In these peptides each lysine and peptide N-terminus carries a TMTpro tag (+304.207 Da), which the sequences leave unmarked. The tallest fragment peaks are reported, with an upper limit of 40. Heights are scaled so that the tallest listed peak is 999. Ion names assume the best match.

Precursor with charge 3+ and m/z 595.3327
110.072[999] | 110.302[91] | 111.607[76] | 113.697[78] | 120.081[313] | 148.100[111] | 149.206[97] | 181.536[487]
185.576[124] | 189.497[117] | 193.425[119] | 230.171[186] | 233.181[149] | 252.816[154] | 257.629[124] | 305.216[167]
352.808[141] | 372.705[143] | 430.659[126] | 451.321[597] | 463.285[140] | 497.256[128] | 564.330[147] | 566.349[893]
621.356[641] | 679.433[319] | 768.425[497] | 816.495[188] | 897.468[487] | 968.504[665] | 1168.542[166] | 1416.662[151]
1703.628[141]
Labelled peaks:
| m/z | ion |
|---|---|
| 451.321 | y1 |
| 566.349 | y2 |
| 679.433 | y3 |
| 816.495 | y4 |
| 463.285 | b2 |
| 564.330 | b3 |
| 621.356 | b4 |
| 768.425 | b5 |
| 897.468 | b6 |
| 968.504 | b7 |
| 110.072 | Imm-H |
| 120.081 | Imm-F |
| 305.216 | cleaved tag |
Candidate: GTTGFEAHIDK (0.99)
Modifications: only the fixed ones
Formula: C67[13C]14H128N16[15N]4O24
Theoretical neutral mass: 1782.9761 Da
Precursor mass error: +0.1 ppm
Intensity explained: 68%
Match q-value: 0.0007
Protein's organism: Mus musculus
Observed mass: 1782.976 Da
Order taken from the database: G1-T2

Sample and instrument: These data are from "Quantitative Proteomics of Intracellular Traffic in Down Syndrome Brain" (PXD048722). The material is from Mus musculus. Sample conditions: strain: Ts65Dn x B6C3F1 offspring; material: cerebral cortex synaptic fraction; extract: Triton-insoluble synaptic fraction. Digestion protease: trypsin. What were the spectra measured on? Orbitrap Fusion.